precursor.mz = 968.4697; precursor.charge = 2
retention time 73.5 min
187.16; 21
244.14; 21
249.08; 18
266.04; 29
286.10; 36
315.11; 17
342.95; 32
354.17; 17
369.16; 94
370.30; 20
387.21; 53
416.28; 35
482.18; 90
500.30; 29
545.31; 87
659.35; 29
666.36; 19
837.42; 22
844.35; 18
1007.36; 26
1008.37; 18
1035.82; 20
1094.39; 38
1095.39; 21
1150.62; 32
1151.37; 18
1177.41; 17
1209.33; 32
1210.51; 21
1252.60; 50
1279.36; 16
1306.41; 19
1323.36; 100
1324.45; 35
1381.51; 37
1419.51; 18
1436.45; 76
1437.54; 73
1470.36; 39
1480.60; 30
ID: DGITIINDSYNANPDSVK, probability 99%
Mods: none | Elemental formula: C82H130N22O32 | Monoisotopic mass: 1934.9222 Da | Error: +1.4 ppm | Explained intensity: 67% | Bond coverage: 10 of 17 | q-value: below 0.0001 | Source protein: UDP-N-acetylmuramoyl-tripeptide--D-alanyl-D-alanine ligase (murF, D6GRU8) | Position in protein: 324-341 | Measured neutral mass: 1934.925 Da | Residues the ladder does not order: D1-I3, N11-A12, P14-K18
Marked peaks: y12 1323.36 | b4-H2O 369.16 | b5-H2O 482.18 | y5 545.31 | y13 1436.45 | y13 13C 1437.54 | b4 387.21 | y10 1094.39 | b3 286.10 | y12 13C 1324.45 | y11 1209.33 | b5 500.30 | y6 659.35 | y9 1007.36 | y11 13C 1210.51 | y10 13C 1095.39 | b4-H2O 13C 370.30 | y12-NH3 1306.41 | y8 844.35 | y13-NH3 1419.51 | y9 13C 1008.37 | y3-H2O 315.11

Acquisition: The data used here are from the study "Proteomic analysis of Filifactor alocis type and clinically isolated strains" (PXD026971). The specimen is from Filifactor alocis. The sample: material: cells; medium: fastidious anaerobe agar; time: 3 days; extract: tryptic digest (PreOmics iST). Protease: trypsin. Tandem mass spectra were obtained on Orbitrap Fusion by means of HCD fragmentation. Low-resolution MS/MS; allow 0.5 m/z on fragment masses.